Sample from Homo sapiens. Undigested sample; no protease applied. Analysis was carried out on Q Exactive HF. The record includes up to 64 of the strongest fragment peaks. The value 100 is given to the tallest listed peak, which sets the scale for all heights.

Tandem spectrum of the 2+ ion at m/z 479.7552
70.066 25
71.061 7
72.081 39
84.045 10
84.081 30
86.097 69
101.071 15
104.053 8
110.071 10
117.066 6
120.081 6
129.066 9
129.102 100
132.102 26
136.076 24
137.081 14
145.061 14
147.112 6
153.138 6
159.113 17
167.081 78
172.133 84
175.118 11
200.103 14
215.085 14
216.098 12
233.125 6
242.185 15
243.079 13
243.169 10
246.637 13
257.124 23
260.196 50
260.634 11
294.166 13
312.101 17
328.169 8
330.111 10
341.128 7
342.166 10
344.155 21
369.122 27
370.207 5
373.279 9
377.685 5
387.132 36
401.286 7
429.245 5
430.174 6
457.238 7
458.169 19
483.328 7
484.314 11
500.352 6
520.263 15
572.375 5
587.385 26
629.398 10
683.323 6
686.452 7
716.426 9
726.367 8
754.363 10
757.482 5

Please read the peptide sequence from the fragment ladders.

Neutral mass 957.496 Da (precursor m/z 479.7552, 2+).

The y-ion series, read from the C-terminus, with a start of 19.018 (water plus a proton):
y1 132.102: +113.084 = L/I
y2 260.196: +128.094 = K
y3 373.279: +113.083 = L/I
y5 572.375: +199.096 = a gap that may be A + Q (this step gives no order)
y6 629.398: +57.023 = G
y7 716.426: +87.028 = S
Mass difference, last y ion to MH+: 242.08 = residues left unassigned

From the N-terminus, the b series, with one proton (1.007) as its origin:
b? 243.079: +242.072 = residues left unassigned
b? 330.111: +87.032 = S
b? 387.132: +57.021 = G
b? 458.169: +71.037 = A

b 458.169 plus y 373.279 differs from the neutral mass plus two protons by 128.06 = Q

Result: <242.072>SGAQLKL, incomplete where a mass is shown. I and L are not distinguished.

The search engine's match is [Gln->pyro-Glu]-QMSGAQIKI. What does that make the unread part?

[Gln->pyro-Glu]-QM accounts for the 242.072 gap (calc. 242.073).
Its calculated mass is 957.495 Da, and the precursor gives 957.496.

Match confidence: 99%
Ion assignments: 84.05 a1 | 84.08 imm K-NH3 | 86.10 imm L/I | 101.07 imm Q | 104.05 imm M | 132.10 y1 | 215.09 a2 | 216.10 internal SGA | 242.19 y2-H2O | 243.08 b2 | 243.17 y2-NH3 | 257.12 internal GAQ | 260.20 y2 | 312.10 b3-H2O | 330.11 b3 | 344.16 internal SGAQ | 369.12 b4-H2O | 370.21 internal GAQI | 373.28 y3 | 387.13 b4 | 430.17 a5 | 458.17 b5 | 483.33 y4-H2O | 484.31 y4-NH3 | 572.38 y5 | 629.40 y6 | 716.43 y7